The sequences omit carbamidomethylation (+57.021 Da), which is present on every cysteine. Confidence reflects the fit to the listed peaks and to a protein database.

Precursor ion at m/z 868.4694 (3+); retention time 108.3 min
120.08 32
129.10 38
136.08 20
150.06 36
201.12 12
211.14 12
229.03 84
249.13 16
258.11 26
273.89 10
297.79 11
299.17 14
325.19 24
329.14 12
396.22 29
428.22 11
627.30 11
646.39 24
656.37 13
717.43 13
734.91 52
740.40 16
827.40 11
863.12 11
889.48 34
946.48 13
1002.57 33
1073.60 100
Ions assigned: y1 +M (150.06) | y2 +V (249.13) | b6 (646.39) | b7 +A (717.43) | b9 +GD (889.48) | b10 +L (1002.57) | b11 +A (1073.60) | b15^2 (734.91) | internal PI (211.14) | internal QE (258.11) | internal INA (299.17) | internal PIN (325.19) | internal APIN (396.22) | internal AQEV (428.22) | imm(F) (120.08) | imm(Y) (136.08)
Match: KLAYVAAGDLAPINAFIGGLAAQEVM 90%
PTMs: none | Molecular formula: C119H191N29O34S | Calculated monoisotopic mass: 2602.3829 Da | Mass error: +1.3 ppm | Explained intensity: 66% | From protein: Ubiquitin-like modifier-activating enzyme 1 (UBA1, P22314) | Protein positions: 385-410 | Taxon: Homo sapiens | Neutral mass: 2602.386 Da | Stretches of unproven order: K1-A6, G8-D9, P12-A15, F16-E24

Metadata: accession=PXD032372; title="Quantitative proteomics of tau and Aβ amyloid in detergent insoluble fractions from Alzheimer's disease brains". The biological source of the sample is Homo sapiens. Conditions of this sample: material: frontal cortex; clinical group: Alzheimer's disease. The digesting enzyme was Lys-N. Spectra were acquired by HCD fragmentation; the instrument was Orbitrap Eclipse.